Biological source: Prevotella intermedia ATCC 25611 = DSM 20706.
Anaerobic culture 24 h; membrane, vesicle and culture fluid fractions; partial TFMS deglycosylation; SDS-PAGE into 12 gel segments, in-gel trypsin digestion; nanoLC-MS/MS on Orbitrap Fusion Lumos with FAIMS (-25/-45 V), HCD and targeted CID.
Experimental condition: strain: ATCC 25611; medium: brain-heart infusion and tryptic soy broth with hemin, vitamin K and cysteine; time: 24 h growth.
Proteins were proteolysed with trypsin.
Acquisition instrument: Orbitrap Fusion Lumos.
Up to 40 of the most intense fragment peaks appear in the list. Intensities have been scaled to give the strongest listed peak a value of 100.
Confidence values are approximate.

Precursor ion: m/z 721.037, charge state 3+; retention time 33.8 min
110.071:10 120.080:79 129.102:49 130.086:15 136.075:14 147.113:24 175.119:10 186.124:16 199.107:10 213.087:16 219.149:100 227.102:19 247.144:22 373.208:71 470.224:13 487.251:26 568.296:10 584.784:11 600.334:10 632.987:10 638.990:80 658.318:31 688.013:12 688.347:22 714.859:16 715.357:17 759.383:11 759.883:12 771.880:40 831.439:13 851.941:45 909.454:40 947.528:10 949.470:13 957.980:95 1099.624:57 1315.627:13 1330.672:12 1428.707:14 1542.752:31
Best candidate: VFPDGKEERENLFINPEK
Probability correct: 90%
Molecular formula: C97H149N25O31 | Calculated mass: 2160.0851 Da | Explained intensity: 73% | Cleavages seen: 9 of 17 | Measured neutral mass: 2160.089 Da | Order taken from the database: G5-K6, E7-F13, P16-E17
Annotation: 147.113 (y1), 373.208 (y3), 487.251 (y4), 600.334 (y5), 759.383 (y12^2), 851.941 (y14^2), 909.454 (y15^2), 957.980 (y16^2), 638.990 (y16^3), 688.013 (y17^3), 247.144 (b2), 129.102 (y1-18), 130.086 (y1-17), 470.224 (y4-17), 949.470 (y16-17^2), 219.149 (a2), 715.357 (precursor-17^3), 186.124 (internal GK), 199.107 (internal PE-28), 213.087 (internal PD), 227.102 (internal PE), 120.080 (immonium F), 688.347 (y17^3 13C), 759.883 (y12^2 13C)